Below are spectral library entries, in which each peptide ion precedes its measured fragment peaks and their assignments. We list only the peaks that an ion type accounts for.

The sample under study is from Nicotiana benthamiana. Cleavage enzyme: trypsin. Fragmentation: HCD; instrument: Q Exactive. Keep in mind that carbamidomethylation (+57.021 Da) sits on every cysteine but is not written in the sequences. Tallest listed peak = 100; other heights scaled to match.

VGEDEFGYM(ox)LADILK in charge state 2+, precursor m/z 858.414
[
(1039.548, 100) y9
(1186.626, 68) y10
(975.555, 68) y9-CH4SO
(1122.616, 48) y10-CH4SO
(302.099, 43) GED internal
(260.197, 39) y2
(488.306, 39) y4
(401.168, 35) b4
(672.429, 35) y6
(431.138, 33) GEDE internal
(157.097, 29) b2
(982.522, 27) y8
(1430.691, 24) y12
(286.139, 21) b3
(819.465, 20) y7
(755.467, 17) y7-CH4SO
(373.281, 16) y3
(242.187, 16) y2-H2O
(300.157, 13) LAD internal
]
Assignment confidence: 0.99

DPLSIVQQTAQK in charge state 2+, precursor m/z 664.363
[
(1002.557, 100) y9
(802.441, 95) y7
(395.192, 53) b4-H2O
(213.087, 51) b2
(915.526, 46) y8
(326.171, 40) b3
(185.092, 39) a2
(413.203, 34) b4
(703.370, 33) y6
(508.273, 26) b5-H2O
(686.346, 25) y6-NH3
(201.123, 17) LS internal
(447.255, 15) y4
(575.316, 15) y5
(346.209, 14) y3
(211.144, 13) PL internal
(183.149, 12) PL-CO internal
(341.218, 12) IVQ internal
(308.160, 12) b3-H2O
(173.128, 10) LS-CO internal
(258.144, 10) y2-NH3
(526.290, 8) b5
(558.291, 8) y5-NH3
(298.175, 8) a3
]
Assignment confidence: 0.99

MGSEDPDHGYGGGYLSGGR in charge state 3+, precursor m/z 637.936
[
(890.877, 100) y18²⁺
(696.816, 87) y14²⁺
(1043.488, 54) y11
(823.404, 46) y9
(376.193, 38) y4
(862.368, 35) y17²⁺
(590.777, 35) y12²⁺
(489.277, 26) y5
(881.873, 25) y18-H2O²⁺
(754.329, 25) y15²⁺
(189.069, 25) b2
(986.466, 22) y10
(175.119, 14) y1
(687.812, 12) y14-H2O²⁺
(766.385, 11) y8
(1180.548, 11) y12
(289.162, 10) y3
(161.074, 9) a2
(276.100, 9) b3
(809.846, 8) y16-H2O²⁺
(818.849, 7) y16²⁺
(709.358, 7) y7
(350.145, 7) PDH internal
(217.081, 6) SE internal
(201.123, 6) LS internal
(652.341, 5) y6
(199.071, 5) SE-H2O internal
(1260.457, 5) b13
(389.132, 5) GSED internal
(245.075, 4) ED internal
]
Assignment confidence: 0.99

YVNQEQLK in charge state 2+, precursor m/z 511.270
[
(235.144, 100) a2
(759.398, 76) y6
(858.468, 21) y7
(742.374, 17) y6-NH3
(263.139, 13) b2
(645.359, 12) y5
(517.301, 12) y4
(388.255, 11) y3
]
Assignment confidence: 0.99